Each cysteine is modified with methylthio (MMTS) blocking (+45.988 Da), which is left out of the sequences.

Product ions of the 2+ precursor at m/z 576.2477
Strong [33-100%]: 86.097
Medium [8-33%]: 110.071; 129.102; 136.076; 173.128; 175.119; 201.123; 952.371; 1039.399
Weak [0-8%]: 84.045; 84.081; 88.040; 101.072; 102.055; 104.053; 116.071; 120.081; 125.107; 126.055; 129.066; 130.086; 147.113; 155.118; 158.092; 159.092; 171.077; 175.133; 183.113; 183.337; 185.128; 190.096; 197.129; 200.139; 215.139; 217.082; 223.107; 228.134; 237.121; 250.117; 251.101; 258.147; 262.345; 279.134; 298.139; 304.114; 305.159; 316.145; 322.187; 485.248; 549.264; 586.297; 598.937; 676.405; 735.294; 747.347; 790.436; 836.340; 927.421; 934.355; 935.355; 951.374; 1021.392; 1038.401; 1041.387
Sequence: LSDTCTYFR (99%)
Mods: only the fixed ones | Precursor error: +1.8 ppm | Backbone bonds with an ion: 8 of 8 | Species: Diaphorina citri | Measured neutral mass: 1150.481 Da | Order not fixed by the main ion series: none
Identified fragments: 86.097: imm. L/I, 173.128: a2+, 136.076: imm. Y, 175.119: y1+, 201.123: b2+, 120.081: imm. F, 836.340: y6+, 951.374: y7+, 1038.401: y8+, 735.294: y5+, 183.113: b2-H2O+, 586.297: y4+, 485.248: y3+, 88.040: imm. D, 158.092: y1-NH3+, 217.082: internal DT, 322.187: y2+, 298.139: b3-H2O+, 305.159: y2-NH3+, 304.114: internal SDT, 316.145: b3+

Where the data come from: This sample is of Diaphorina citri origin. The study compares protein profiles of blue and non-blue (gray and yellow) color morphs of the Asian citrus psyllid, which differ in flight capacity and in how efficiently they transmit the Huanglongbing-associated bacterium. It also asks how infection with that bacterium changes the abundance of immunity-related proteins in each morph. Proteins were proteolysed with trypsin. Instrument for these spectra: Q Exactive.